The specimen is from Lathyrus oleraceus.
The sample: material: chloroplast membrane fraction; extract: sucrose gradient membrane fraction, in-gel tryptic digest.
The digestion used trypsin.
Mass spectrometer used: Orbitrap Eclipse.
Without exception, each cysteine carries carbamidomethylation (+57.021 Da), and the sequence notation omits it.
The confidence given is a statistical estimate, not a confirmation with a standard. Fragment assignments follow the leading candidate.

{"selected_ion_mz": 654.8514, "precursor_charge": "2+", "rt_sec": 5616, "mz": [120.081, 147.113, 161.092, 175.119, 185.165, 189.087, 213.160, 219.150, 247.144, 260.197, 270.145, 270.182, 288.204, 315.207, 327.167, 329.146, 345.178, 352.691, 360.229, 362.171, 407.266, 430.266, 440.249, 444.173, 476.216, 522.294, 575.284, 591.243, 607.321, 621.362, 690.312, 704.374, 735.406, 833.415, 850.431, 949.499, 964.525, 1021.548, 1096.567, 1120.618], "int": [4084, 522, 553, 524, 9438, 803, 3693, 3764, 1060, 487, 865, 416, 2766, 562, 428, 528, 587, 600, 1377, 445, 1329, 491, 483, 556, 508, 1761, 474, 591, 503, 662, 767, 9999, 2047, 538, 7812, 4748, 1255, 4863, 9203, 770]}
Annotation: [(120.081, "imm. F"), (161.092, "a2"), (175.119, "y1"), (189.087, "b2"), (270.145, "b3-18"), (270.182, "int(VGL)"), (288.204, "y2"), (327.167, "b4-18"), (345.178, "b4"), (352.691, "y6(2+)"), (440.249, "b5-18"), (607.321, "y5"), (704.374, "y6"), (964.525, "y8"), (1021.548, "y9"), (1120.618, "y10")]
Candidate: TSVGLFPGFDLR, near certain, 99%
Molecular formula: C61H93N15O17
Theoretical neutral mass: 1307.6874 Da
Error: +0.7 ppm
Explained intensity: 36%
Bonds covered: 7 of 11
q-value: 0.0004
Protein: DUF7781 domain-containing protein (KIW84_040646, A0A9D5AQ22)
Organism: Pisum sativum
Measured neutral mass: 1307.688 Da